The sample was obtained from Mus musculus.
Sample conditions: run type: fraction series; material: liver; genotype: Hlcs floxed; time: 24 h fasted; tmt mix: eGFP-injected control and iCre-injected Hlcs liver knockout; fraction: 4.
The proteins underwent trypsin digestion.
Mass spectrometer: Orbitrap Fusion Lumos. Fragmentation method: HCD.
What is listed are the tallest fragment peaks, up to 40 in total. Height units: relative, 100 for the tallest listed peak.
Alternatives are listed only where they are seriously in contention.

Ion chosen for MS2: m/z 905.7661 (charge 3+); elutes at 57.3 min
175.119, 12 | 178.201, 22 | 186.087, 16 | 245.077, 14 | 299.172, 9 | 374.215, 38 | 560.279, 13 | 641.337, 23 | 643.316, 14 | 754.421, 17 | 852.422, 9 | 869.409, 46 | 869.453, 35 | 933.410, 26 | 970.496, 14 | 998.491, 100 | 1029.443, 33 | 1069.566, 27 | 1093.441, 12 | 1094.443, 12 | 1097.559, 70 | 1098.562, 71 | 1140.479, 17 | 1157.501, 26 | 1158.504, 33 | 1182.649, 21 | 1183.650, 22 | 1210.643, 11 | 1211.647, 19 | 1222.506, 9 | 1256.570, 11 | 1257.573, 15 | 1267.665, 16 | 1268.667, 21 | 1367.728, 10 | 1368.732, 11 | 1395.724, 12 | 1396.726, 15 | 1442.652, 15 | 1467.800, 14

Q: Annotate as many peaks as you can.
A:
y1	175.119
int. GQ	186.087
int. DE	245.077
int. IGQ	299.172
y3	374.215
y5	560.279
b5	641.337
y6-CH4SO	643.316
b6	754.421
b7-NH3	852.422
y8-CH4SO	869.409
b7	869.453
y8	933.410
a8	970.496
b8	998.491
y9-CH4SO	1029.443
a9	1069.566
y9	1093.441
y9+i	1094.443
b9	1097.559
b9+i	1098.562
y10-CH4SO	1157.501
y10-CH4SO+i	1158.504
a10	1182.649
a10+i	1183.650
b10	1210.643
y11-CH4SO	1256.570
y11-CH4SO+i	1257.573
b11	1267.665
b11+i	1268.667
a12	1367.728
a12+i	1368.732
b12	1395.724
b12+i	1396.726

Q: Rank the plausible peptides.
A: RVQQEIDEVIGQVQC(+57.02)PEM(+15.99)ADQAR, 95%